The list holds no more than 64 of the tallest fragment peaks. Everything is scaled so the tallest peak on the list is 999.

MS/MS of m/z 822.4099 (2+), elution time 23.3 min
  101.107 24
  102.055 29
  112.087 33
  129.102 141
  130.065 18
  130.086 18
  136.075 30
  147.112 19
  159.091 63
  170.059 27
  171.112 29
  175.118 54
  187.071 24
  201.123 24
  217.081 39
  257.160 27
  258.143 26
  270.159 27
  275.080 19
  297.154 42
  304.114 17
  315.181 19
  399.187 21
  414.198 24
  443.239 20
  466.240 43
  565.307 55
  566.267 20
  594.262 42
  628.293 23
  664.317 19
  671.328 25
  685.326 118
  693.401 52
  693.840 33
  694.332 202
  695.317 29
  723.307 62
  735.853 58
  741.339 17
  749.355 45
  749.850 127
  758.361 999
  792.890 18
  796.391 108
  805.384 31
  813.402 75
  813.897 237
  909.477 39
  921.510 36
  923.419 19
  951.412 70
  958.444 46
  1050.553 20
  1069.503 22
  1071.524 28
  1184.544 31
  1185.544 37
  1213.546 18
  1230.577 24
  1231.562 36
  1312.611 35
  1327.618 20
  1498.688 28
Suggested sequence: KWQEEVEVYRQK + a sodium ion in place of a proton (+21.982 Da) (site open)
Conf.: high
Runners-up: nothing close
From protein: Apolipoprotein A-I (APOA1, A0A9L0RR06)
Location: 130-141
Organism: Equus caballus
Peaks accounted for: y1 147.112, y5 693.401, y7 921.510, y8 1050.553, y11++ 758.361, b2 315.181, b3 443.239, b4 594.262, b5 723.307, b7 951.412, b9 1213.546, b10++ 685.326, b11++ 749.355, y1-H2O 129.102, y1-NH3 130.086, y2-H2O 257.160, y2-NH3 258.143, y9-NH3 1184.544, y10-NH3 1312.611, y11-NH3 1498.688, y11-NH3++ 749.850, a1 101.107, a4 566.267, a7 923.419, a9 1185.544, prec-H2O++ 813.402, prec-NH3++ 813.897, E immonium 102.055, R-NH3 immonium 112.087, Y immonium 136.075, W immonium 159.091

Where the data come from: Sample organism: Equus caballus. Experimental condition: material: synovial fluid; extract: ProteoMiner depleted. Proteolytic enzyme: trypsin. MS instrument: Q Exactive.